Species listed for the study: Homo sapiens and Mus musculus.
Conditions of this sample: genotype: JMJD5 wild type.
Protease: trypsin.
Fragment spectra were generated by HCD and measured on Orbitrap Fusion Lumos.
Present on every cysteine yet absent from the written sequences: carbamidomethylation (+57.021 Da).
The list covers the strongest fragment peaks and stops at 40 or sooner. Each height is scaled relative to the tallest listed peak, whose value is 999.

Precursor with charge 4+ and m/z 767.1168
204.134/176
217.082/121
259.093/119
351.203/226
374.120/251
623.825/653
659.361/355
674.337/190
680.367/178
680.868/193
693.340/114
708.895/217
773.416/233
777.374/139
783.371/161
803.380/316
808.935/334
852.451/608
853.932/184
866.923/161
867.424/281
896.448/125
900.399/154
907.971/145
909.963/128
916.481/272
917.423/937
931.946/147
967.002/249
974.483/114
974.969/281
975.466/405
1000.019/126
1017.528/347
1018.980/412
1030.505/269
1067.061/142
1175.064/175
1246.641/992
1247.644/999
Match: KLESSEENLSSEDEELPCFQHLLFGK 90%
PTMs: only the fixed ones
Error: +1.5 ppm
Explained intensity: 57%
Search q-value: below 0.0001
From protein: Breast cancer type 1 susceptibility protein (BRCA1, P38398)
Residues: 1208-1233
Species: Homo sapiens
Neutral mass: 3064.438 Da
Order not fixed by the main ion series: K1-E6, S11-E12, D13-E15, P17-L23, G25-K26
Ions assigned:
204.134	y2
351.203	y3
1246.641	y10
623.825	y10++
680.367	y11++
866.923	y14++
974.969	y16++
674.337	b6
803.380	b7
917.423	b8
1030.505	b9
900.399	b8-NH3
374.120	internal-EDE
680.868	y11++ 13C
867.424	y14++ 13C
975.466	y16++ 13C
1247.644	y10 13C